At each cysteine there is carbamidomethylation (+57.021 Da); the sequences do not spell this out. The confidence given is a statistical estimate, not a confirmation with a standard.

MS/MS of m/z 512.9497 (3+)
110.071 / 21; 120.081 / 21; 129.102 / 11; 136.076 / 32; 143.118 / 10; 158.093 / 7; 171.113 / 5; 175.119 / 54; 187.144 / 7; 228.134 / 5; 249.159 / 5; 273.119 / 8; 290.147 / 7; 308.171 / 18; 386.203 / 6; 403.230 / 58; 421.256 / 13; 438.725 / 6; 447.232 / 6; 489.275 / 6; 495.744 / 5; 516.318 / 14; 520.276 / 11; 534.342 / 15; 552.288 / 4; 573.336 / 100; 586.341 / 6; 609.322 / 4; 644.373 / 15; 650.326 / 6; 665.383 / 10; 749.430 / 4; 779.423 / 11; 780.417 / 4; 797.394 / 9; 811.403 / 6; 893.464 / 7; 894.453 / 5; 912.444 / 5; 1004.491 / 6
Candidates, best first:
  GLHILMNNAGIIDR [0.99]
Mods: none
Elemental formula: C66H113N21O19S
Calculated monoisotopic mass: 1535.8242 Da
Precursor error: +2.0 ppm
Share of listed intensity explained: 72%
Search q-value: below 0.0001
Peak annotations: y5 573.34, y3 403.23, y1 175.12, imm(H) 110.07, b3 308.17, b5 534.34, y6 644.37, y4 516.32, b4 421.26, b7 779.42, b6 665.38, a2 143.12, y2-NH3 273.12, b8 893.46, y2 290.15, y1-NH3 158.09, y3-NH3 386.20, b8-NH3++ 438.73, b10-NH3 1004.49, b8++ 447.23, b2 171.11

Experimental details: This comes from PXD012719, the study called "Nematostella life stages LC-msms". This one is from Nematostella vectensis. Enzyme: trypsin. Peptides were fragmented with HCD and the spectra were recorded on Q Exactive.